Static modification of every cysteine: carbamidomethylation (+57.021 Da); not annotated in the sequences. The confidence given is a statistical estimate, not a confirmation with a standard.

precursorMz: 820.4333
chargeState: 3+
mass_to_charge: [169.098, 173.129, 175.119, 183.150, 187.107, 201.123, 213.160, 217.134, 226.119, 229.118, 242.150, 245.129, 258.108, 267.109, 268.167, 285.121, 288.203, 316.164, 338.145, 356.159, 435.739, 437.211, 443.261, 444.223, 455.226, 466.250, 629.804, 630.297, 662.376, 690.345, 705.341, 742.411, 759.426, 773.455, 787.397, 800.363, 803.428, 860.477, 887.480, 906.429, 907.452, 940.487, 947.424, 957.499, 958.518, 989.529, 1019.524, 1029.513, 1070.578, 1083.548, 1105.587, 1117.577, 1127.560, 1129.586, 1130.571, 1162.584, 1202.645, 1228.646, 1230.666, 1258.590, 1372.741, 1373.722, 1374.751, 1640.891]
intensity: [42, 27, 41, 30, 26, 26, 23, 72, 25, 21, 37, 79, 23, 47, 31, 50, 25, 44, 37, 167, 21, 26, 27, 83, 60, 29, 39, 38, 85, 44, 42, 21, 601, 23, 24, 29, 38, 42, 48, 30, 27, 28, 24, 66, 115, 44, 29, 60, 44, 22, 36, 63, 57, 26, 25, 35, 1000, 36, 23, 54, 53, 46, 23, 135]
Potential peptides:
- (+43.01)-GSPAVVEQYLGIPFAQPPVGPHR - 0.85
Precursor mass error: +1.0 ppm | Intensity explained: 67% | Cleavages seen: 12 of 22 | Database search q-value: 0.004 | Observed mass: 2458.278 Da
What each peak is: int(PA) (169.098) | y1 (175.119) | int(VE-CO) (201.123) | int(PF-CO) (217.134) | int(QP) (226.119) | int(VE) (229.118) | int(PF) (245.129) | int(EQ) (258.108) | b3-H2O (267.109) | int(PAV) (268.167) | b3 (285.121) | int(PFA) (316.164) | b4-H2O (338.145) | b4 (356.159) | y8-NH3++ (435.739) | b5-H2O (437.211) | int(PFAQ) (444.223) | b5 (455.226) | y4 (466.250) | y6 (662.376) | y7-NH3 (742.411) | y7 (759.426) | y8 (887.480) | y9 (958.518) | y10 (1105.587) | y11 (1202.645) | y13 (1372.741)

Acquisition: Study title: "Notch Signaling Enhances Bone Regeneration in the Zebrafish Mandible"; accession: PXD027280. The sample is from Danio rerio. Conditions of this sample: material: regenerating mandible tissue. Proteins were digested with trypsin. MS instrument: Q Exactive HF. Multiply charged fragments may be listed at their singly charged m/z, since the data were charge-deconvoluted.